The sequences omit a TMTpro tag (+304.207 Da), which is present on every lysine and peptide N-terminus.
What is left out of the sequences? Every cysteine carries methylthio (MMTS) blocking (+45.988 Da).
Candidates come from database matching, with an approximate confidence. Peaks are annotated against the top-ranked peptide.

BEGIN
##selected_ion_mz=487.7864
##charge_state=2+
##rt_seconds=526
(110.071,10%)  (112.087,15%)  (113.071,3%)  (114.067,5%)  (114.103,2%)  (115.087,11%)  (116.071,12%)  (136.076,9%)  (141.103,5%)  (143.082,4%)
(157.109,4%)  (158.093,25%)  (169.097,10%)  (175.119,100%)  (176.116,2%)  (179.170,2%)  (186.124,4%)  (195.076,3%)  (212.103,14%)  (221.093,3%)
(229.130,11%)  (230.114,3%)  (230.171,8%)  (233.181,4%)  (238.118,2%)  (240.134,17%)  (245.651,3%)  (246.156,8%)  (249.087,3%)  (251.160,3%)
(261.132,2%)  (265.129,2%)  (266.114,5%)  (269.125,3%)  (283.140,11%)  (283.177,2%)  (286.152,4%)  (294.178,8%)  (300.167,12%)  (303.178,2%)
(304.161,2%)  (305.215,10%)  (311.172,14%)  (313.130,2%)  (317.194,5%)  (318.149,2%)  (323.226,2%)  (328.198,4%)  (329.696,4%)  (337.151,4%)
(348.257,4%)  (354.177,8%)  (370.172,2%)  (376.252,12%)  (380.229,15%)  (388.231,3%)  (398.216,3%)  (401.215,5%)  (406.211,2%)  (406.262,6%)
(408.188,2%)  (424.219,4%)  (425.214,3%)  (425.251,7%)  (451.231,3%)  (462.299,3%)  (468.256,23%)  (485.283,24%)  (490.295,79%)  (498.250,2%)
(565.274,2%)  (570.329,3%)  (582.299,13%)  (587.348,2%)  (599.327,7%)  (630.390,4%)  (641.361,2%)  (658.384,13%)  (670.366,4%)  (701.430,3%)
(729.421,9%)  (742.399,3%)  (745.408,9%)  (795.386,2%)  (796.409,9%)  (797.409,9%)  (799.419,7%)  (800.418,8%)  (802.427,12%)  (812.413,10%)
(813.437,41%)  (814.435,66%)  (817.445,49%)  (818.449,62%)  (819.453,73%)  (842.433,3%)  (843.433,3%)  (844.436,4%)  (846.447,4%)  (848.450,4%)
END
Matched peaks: 175.119: y1 +R | 246.156: y2 +A | 317.194: y3 +A | 388.231: y4 +A | 485.283: y5 +P | 599.327: y6 +N | 300.167: y6++ | 376.252: b1 +A | 490.295: b2 +N | 587.348: b3 +P | 658.384: b4 +A | 729.421: b5 +A | 157.109: y1-H2O | 158.093: y1-NH3 | 229.130: y2-NH3 | 468.256: y5-NH3 | 582.299: y6-NH3 | 641.361: b4-NH3 | 348.257: a1 | 462.299: a2 | 630.390: a4 | 701.430: a5 | 240.134: int PAA | 283.140: int NPA | 311.172: int PAAA | 354.177: int NPAA | 112.087: imm. R-NH3 | 305.215: whole tag
ID: ANPAAAR, 0.99
Theoretical neutral mass: 973.5630 Da
Cleavages seen: 6 of 6
Protein match: Treacle protein (TCOF1, Q13428)
Taxon: Homo sapiens
Observed mass: 973.558 Da

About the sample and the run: Sample origin: Homo sapiens. LNCaP nuclear lysates treated with RNA ligands; SPROX, TPP or triple helix pulldown; iFASP digestion, TMT 16-plex labelling, offline C18 cleanup; LC-MS/MS on Orbitrap Exploris 480. Experimental condition: strain: LNCaP; material: nuclear lysate. The protease here was trypsin. Mass spectrometer Orbitrap Exploris 480, fragmentation HCD.